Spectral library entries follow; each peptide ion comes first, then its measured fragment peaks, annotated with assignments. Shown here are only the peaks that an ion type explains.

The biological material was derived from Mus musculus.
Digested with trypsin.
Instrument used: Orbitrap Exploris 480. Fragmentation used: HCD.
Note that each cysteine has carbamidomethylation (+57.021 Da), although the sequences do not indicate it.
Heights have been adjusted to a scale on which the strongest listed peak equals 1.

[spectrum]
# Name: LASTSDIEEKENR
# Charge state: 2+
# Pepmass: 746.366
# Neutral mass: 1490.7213
# Ion m/z;height;Annotation
1378.644;0.19;y_12
1307.607;0.73;y_11
1289.599;0.09;y_11-H2O
1220.575;0.42;y_10
1119.527;1.00;y_9
1102.510;0.10;y_9-NH3
1032.496;0.62;y_8
917.467;0.70;y_7
804.383;0.98;y_6
786.373;0.09;y_6-H2O
737.849;0.21;precursor-NH3++
689.825;0.33;y_12++
675.343;0.70;y_5
654.307;0.63;y_11++
610.791;0.28;y_10++
601.783;0.09;y_10-H2O++
575.268;0.13;b_6
560.268;0.28;y_9++
546.301;0.53;y_4
516.749;0.09;y_8++
418.205;0.24;y_3
400.193;0.11;y_3-H2O
391.146;0.20;internal-STSD
355.199;0.13;b_4-H2O
289.162;0.44;y_2
254.150;0.16;b_3-H2O
244.094;0.10;internal-EN
189.087;0.20;internal-ST
185.128;0.69;b_2
175.119;0.51;y_1
171.076;0.16;internal-ST-H2O
161.092;0.14;internal-ST-CO
158.092;0.09;y_1-NH3
157.133;0.62;a_2
Certainty: 99%

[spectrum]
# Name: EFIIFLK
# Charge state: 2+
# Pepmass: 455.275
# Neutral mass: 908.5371
# Ion m/z;height;Annotation
780.506;0.03;y_6
633.433;0.36;y_5
520.349;0.69;y_4
407.265;0.84;y_3
390.203;0.03;b_3
374.243;0.26;internal-FII
372.189;0.11;b_3-H2O
277.118;0.12;b_2
261.160;0.38;internal-FI
260.196;0.60;y_2
259.107;0.11;b_2-H2O
249.123;0.48;a_2
242.186;0.08;y_2-H2O
233.164;0.47;internal-FI-CO
227.175;0.47;internal-II
199.180;0.41;internal-II-CO
147.113;0.68;y_1
130.086;0.27;y_1-NH3
129.102;0.43;y_1-H2O
120.081;1.00;immonium F
Certainty: 99%

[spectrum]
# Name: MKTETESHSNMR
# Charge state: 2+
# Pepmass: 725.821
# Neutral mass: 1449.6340
# Ion m/z;height;Annotation
1191.495;1.00;y_10
1174.474;0.14;y_10-NH3
1090.453;0.34;y_9
961.413;0.48;y_8
860.368;0.39;y_7
731.324;0.43;y_6
716.831;0.29;precursor-H2O++
660.307;0.28;y_11++
651.291;0.21;y_11-H2O++
644.298;0.26;y_5
596.248;0.13;y_10++
587.252;0.22;y_10-H2O++
507.232;0.29;y_4
260.140;0.13;b_2
231.099;0.17;internal-TE
175.121;0.10;y_1
Certainty: 99%

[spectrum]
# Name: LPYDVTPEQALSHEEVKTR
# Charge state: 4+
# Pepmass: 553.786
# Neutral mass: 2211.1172
# Ion m/z;height;Annotation
985.507;0.32;y_8
898.482;0.20;y_7
761.414;0.46;y_6
744.381;0.24;y_6-NH3
689.349;0.36;b_6
640.834;0.45;y_11-NH3++
640.339;0.18;y_11-H2O++
632.374;0.26;y_5
588.302;0.19;b_5
585.316;0.40;y_10++
549.798;0.20;y_9++
493.257;0.41;y_8++
489.232;0.20;b_4
475.219;0.20;internal-PYDV
449.741;0.34;y_7++
376.150;0.38;internal-PYD
175.119;0.38;y_1
136.075;0.58;immonium Y
110.071;1.00;immonium H
Certainty: 99%

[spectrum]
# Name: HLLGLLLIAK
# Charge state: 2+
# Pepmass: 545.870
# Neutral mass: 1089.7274
# Ion m/z;height;Annotation
953.676;0.13;y_9
873.595;0.05;b_8
840.590;0.37;y_8
760.507;0.46;b_7
732.514;0.10;a_7
727.506;0.14;y_7
647.423;0.61;b_6
619.429;0.09;a_6
557.401;0.04;y_5
534.339;0.26;b_5
506.344;0.07;a_5
444.318;0.09;y_4
421.256;0.06;b_4
397.280;0.37;internal-LLGL
364.234;0.09;b_3
346.223;0.19;b_3-H2O
340.261;0.03;internal-LLL
331.234;0.16;y_3
284.197;0.22;internal-LLG
251.150;0.70;b_2
227.175;0.08;internal-LL
223.155;0.78;a_2
218.150;0.37;y_2
201.123;0.04;y_2-NH3
200.139;0.07;y_2-H2O
199.180;0.06;internal-LL-CO
171.112;0.03;internal-LG
147.113;0.30;y_1
130.086;0.17;y_1-NH3
129.102;0.33;y_1-H2O
110.071;1.00;immonium H
Certainty: 99%